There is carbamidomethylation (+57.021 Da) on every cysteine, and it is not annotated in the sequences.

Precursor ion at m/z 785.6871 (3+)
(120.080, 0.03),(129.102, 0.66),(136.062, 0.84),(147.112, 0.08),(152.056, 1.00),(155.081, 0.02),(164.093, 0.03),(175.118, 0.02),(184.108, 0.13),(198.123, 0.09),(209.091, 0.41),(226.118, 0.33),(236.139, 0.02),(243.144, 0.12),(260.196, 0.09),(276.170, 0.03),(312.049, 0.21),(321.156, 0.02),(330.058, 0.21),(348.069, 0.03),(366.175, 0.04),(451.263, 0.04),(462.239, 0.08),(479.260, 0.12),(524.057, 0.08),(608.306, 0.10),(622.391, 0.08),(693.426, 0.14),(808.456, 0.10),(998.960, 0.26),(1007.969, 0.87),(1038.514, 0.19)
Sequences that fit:
1. NKPGPNIES[Phospho]GNEDDDASFKIK, probability 90%
Calculated mass: 2354.0427 Da | Precursor mass error: -1.4 ppm | Backbone bonds with an ion: 9 of 20
Matched peaks:
120.080 immonium F
129.102 y1-H2O
147.112 y1
226.118 b2-NH3
243.144 b2
260.196 y2
366.175 int(PGPN)
462.239 y8 2+
479.260 int(PGPNI)
608.306 b6
622.391 y5
693.426 y6
808.456 y7
1007.969 y19-H3PO4 2+
1038.514 y9

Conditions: Organism of origin: Homo sapiens. Sample details: material: cancer cell line. Proteolysis: trypsin. Data were collected on Q Exactive Plus.